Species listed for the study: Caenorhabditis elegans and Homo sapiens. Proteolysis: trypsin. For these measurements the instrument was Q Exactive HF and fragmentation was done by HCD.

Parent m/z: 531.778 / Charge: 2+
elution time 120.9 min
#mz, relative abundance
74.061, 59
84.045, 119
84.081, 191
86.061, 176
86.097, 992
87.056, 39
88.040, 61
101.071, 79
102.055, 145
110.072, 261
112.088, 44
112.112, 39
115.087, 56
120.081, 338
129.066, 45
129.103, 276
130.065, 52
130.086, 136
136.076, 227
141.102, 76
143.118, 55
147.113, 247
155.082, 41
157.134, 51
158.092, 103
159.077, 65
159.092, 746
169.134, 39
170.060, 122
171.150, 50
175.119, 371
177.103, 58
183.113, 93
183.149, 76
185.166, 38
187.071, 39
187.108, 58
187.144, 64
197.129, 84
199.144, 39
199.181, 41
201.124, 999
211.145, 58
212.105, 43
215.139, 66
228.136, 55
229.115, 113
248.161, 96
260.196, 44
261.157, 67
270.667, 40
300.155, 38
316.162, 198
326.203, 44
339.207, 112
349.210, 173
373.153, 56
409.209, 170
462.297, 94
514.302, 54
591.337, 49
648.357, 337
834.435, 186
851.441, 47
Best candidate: DLWGELTTK
ID confidence: 0.99
Lower-ranked matches: -
PTMs: none; Elemental formula: C48H75N11O16; Calculated monoisotopic mass: 1061.5393 Da; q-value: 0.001; From protein: Argonaute protein wago-1 (wago-1, Q21770); Precursor neutral mass: 1061.541 Da; Order taken from the database: D1-L2
Identified fragments: 74.061 [imm(T)] | 84.045 [imm(E-H2O)] | 84.081 [imm(K-NH3)] | 86.097 [imm(L/I)] | 88.040 [a1] | 102.055 [imm(E)] | 129.103 [y1-H2O] | 130.086 [y1-NH3] | 147.113 [y1] | 159.077 [internal GE-CO] | 159.092 [imm(W)] | 187.071 [internal GE] | 187.144 [internal LT-CO] | 197.129 [internal LT-H2O] | 201.124 [a2] | 215.139 [internal LT] | 229.115 [b2] | 248.161 [y2] | 300.155 [internal GEL] | 349.210 [y3] | 373.153 [internal WGE] | 409.209 [y7-NH3²⁺] | 462.297 [y4] | 591.337 [y5] | 648.357 [y6] | 834.435 [y7]